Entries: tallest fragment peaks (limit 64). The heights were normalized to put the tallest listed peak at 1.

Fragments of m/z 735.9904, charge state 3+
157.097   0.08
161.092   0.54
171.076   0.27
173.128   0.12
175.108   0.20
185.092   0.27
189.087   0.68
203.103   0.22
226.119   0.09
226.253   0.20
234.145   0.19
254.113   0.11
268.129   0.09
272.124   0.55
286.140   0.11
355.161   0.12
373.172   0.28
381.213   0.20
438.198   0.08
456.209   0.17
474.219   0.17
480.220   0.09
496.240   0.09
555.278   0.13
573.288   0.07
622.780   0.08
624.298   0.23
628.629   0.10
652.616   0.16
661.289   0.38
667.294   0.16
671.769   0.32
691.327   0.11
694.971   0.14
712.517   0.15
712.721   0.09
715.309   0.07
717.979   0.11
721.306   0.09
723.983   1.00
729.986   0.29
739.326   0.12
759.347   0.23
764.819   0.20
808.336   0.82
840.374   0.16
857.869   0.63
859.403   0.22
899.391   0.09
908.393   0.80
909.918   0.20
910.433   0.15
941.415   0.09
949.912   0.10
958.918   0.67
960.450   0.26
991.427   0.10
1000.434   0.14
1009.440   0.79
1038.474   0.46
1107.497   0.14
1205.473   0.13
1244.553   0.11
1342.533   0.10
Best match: STTTTVSSVHS(+79.97)PTTDQDFSK
ID confidence: confident, 99%
Modifications: phosphorylation on S11 | Calculated monoisotopic mass: 2204.9475 Da | Precursor mass error: +0.9 ppm | Intensity explained: 72% | Backbone bonds with an ion: 17 of 19 | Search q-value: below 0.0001 | Measured neutral mass: 2204.949 Da
Fragment assignments: 161.092 = a2; 171.076 = b2-H2O; 175.108 = internal TT-CO; 185.092 = internal TT-H2O; 189.087 = b2; 203.103 = internal TT; 234.145 = y2; 272.124 = b3-H2O; 373.172 = b4-H2O; 381.213 = y3; 474.219 = b5-H2O; 496.240 = y4; 573.288 = b6-H2O; 622.780 = y11-H3PO4++; 624.298 = y5; 671.769 = y11++; 721.306 = y12++; 729.986 = precursor-H2O+++; 739.326 = y6; 759.347 = y14-H3PO4++; 764.819 = y13++; 808.336 = y14++; 840.374 = y7; 857.869 = y15++; 859.403 = y16-H3PO4++; 899.391 = y16-H2O++; 908.393 = y16++; 941.415 = y8; 949.912 = y17-H2O++; 958.918 = y17++; 960.450 = y18-H3PO4++; 1000.434 = y18-H2O++; 1009.440 = y18++; 1038.474 = y9; 1107.497 = y10-H3PO4; 1205.473 = y10; 1244.553 = y11-H3PO4; 1342.533 = y11

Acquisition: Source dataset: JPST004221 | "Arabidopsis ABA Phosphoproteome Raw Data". Source species: Arabidopsis thaliana. Recorded for this sample: strain: Col-0; genotype: wild type; material: shoot; treatment: abscisic acid (ABA); dose: 50 µM; time: 90 min; extract: phosphopeptide enrichment (HAMMOC). The digesting enzyme was trypsin. Mass spectrometer Q Exactive, fragmentation HCD.